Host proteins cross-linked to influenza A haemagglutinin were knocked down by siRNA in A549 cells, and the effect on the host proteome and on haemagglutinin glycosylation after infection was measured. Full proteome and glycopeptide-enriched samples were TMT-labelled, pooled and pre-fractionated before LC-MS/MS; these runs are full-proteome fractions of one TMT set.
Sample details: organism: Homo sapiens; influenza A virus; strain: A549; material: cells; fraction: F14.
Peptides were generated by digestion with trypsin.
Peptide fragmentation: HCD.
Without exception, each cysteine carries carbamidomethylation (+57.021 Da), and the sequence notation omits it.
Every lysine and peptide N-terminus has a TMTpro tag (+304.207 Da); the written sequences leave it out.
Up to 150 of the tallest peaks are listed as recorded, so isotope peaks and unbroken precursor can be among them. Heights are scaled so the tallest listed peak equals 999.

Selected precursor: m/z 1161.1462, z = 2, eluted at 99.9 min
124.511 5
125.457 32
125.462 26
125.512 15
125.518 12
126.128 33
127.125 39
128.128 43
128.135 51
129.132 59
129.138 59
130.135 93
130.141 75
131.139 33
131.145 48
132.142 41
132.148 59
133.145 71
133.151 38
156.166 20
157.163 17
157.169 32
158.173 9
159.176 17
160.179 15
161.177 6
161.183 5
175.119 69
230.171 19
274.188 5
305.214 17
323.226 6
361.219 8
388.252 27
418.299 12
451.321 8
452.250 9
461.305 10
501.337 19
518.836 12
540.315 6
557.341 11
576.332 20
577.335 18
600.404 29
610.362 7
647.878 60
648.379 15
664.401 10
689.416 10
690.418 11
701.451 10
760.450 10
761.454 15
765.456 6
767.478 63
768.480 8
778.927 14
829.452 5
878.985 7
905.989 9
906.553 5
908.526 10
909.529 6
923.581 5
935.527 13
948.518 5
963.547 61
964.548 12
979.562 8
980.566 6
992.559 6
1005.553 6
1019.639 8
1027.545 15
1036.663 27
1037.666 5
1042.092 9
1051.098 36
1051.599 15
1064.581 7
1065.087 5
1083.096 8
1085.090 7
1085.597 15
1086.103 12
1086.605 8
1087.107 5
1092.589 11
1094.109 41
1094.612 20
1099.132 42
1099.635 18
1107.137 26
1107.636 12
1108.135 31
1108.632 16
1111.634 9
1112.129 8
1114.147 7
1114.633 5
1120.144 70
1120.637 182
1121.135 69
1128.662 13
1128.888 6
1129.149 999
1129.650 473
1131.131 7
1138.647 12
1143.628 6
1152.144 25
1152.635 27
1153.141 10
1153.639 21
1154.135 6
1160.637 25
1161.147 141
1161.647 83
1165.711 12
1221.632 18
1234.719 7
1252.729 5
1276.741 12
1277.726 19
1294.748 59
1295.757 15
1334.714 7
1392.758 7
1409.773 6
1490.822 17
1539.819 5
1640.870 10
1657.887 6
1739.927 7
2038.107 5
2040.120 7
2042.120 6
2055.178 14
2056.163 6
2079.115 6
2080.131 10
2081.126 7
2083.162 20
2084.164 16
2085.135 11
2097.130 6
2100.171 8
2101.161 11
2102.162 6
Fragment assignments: [(126.128, "reporter"), (127.125, "reporter"), (128.128, "reporter"), (128.135, "reporter"), (129.132, "reporter"), (129.138, "reporter"), (130.135, "reporter"), (130.141, "reporter"), (131.139, "reporter"), (131.145, "reporter"), (132.142, "reporter"), (132.148, "reporter"), (133.145, "reporter"), (133.151, "reporter"), (175.119, "y1"), (274.188, "y2"), (305.214, "cleaved tag"), (361.219, "y3"), (452.250, "b1"), (501.337, "b2-CH4SO"), (518.836, "y9 2+"), (540.315, "y5-NH3"), (557.341, "y5"), (600.404, "b3-CH4SO"), (647.878, "y11 2+"), (648.379, "y11 2+ M+1"), (664.401, "b3"), (701.451, "b4-CH4SO"), (765.456, "b4"), (767.478, "y7"), (768.480, "y7 M+1"), (778.927, "y13 2+"), (829.452, "y14 2+"), (878.985, "y15 2+"), (906.553, "y8-NH3"), (923.581, "y8"), (935.527, "y16 2+"), (963.547, "b6-CH4SO"), (964.548, "b6-CH4SO M+1"), (1019.639, "y9-NH3"), (1027.545, "b6"), (1036.663, "y9"), (1037.666, "y9 M+1"), (1092.589, "b7-CH4SO"), (1129.149, "precursor-CH4SO 2+"), (1129.650, "precursor-CH4SO 2+ M+1"), (1152.144, "precursor-H2O 2+"), (1161.147, "precursor 2+"), (1161.647, "precursor 2+ M+1"), (1165.711, "y10"), (1221.632, "b8-CH4SO"), (1276.741, "y11-H2O"), (1277.726, "y11-NH3"), (1294.748, "y11"), (1295.757, "y11 M+1"), (1334.714, "b9-CH4SO"), (1392.758, "y12-NH3"), (1409.773, "y12"), (1490.822, "b10-CH4SO"), (1539.819, "y13-NH3"), (1640.870, "y14-NH3"), (1657.887, "y14"), (1739.927, "y15-NH3")]
Sequence: M(ox)LVTFDEELRPLPVSVR
Estimated confidence: confident
Modifications: oxidation on M1 | Error: -0.3 ppm | Intensity explained: 69% | Cleavages seen: 14 of 16 | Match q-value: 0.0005 | From protein: 26S proteasome non-ATPase regulatory subunit 2 (PSMD2, Q13200) | Protein positions: 829-845 | Taxon: Homo sapiens | Precursor neutral mass: 2320.278 Da